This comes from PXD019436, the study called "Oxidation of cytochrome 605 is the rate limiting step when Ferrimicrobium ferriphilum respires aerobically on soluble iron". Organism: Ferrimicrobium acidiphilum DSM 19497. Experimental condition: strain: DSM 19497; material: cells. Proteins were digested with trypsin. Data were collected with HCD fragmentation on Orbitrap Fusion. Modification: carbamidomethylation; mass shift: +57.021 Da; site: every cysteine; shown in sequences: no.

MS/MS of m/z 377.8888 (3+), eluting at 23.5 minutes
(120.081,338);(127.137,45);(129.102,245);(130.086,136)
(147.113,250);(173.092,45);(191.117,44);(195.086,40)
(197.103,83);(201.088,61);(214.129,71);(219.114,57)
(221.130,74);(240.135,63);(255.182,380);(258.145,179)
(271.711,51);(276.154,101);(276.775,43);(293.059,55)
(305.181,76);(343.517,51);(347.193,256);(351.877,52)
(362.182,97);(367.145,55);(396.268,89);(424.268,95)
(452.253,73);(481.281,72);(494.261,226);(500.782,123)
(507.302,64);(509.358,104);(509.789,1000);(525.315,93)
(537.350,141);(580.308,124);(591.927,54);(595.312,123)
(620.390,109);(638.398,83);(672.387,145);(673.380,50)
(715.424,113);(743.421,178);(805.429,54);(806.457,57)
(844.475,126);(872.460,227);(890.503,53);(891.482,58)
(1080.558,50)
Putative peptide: LGRPLTFAEK [99%]
Modifications: none
Formula: C52H86N14O14
Error: -0.2 ppm
Matched intensity: 58%
Bonds covered: 8 of 9
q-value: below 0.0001
Protein: aconitate hydratase (acoA3, A0A0D8FRU2)
Protein positions: 31-40
Protein's organism: Ferrimicrobium acidiphilum
Precursor neutral mass: 1130.645 Da
Order taken from the database: R3-P4
Peak assignments:
y1: 147.113
y2: 276.154
y3: 347.193
y4: 494.261
y5: 595.312
y8++: 481.281
y9++: 509.789
b4: 424.268
b5: 537.350
b6: 638.398
y1-H2O: 129.102
y1-NH3: 130.086
y2-H2O: 258.145
y9-H2O++: 500.782
b6-H2O: 620.390
a5: 509.358
int AE-CO: 173.092
int FA-CO: 191.117
int AE: 201.088
int GR: 214.129
int FA: 219.114
Imm-F: 120.081